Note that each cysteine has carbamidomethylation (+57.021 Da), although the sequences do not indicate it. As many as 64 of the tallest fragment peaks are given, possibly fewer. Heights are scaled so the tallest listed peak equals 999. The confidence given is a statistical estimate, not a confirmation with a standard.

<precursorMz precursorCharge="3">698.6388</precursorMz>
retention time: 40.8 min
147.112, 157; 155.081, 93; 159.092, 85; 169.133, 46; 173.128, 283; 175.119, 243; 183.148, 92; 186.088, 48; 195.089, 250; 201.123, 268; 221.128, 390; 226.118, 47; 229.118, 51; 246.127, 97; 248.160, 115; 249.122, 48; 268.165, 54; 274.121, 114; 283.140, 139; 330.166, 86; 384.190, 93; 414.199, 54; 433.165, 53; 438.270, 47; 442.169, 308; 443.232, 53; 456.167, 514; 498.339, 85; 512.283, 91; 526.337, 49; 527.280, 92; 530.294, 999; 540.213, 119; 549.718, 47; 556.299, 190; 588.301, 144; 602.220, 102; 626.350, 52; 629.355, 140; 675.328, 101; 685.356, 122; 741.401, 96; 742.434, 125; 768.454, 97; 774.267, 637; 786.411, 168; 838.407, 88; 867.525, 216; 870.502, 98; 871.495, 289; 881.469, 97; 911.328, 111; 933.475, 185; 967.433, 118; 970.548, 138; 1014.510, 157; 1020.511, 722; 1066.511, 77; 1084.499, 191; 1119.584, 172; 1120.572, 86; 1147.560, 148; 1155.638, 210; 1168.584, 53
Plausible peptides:
#1 HGYEDGDHVSFTEIQGM[Oxidation]R | 90%
Elemental formula: C88H128N26O32S; Calculated mass: 2092.8909 Da; Mass error: +1.8 ppm; Intensity explained: 33%; Taxon: Dreissena polymorpha; Observed mass: 2092.895 Da; Order not shown by the fragments: H1-G2, Y3-D5, G6-D7, S10-M17
Interpreted peaks:
  175.119 y1
  1084.499 y9
  195.089 b2
  602.220 b5
  774.267 b7
  911.328 b8
  456.167 b8²⁺
  443.232 y4-CH4SO
  786.411 y7-CH4SO
  933.475 y8-CH4SO
  1020.511 y9-CH4SO
  1119.584 y10-CH4SO
  540.213 b10-H2O²⁺
Probably mixed in: KINAVELVPGQTK, 2+, precursor 698.91. Ions: y1 147.112, y2 248.160, b5 526.337, y5 530.294, b8 867.525, y11 1155.638

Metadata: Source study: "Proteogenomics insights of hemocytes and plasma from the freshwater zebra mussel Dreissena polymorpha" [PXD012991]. Organism: Dreissena polymorpha. Proteogenomic study of zebra mussel hemolymph combining RNA-seq-derived protein databases with shotgun proteomics to discover immune proteins in hemocytes and plasma. Four hemolymph-derived protein samples were analysed. Digestion enzyme: trypsin. MS instrument: Q Exactive.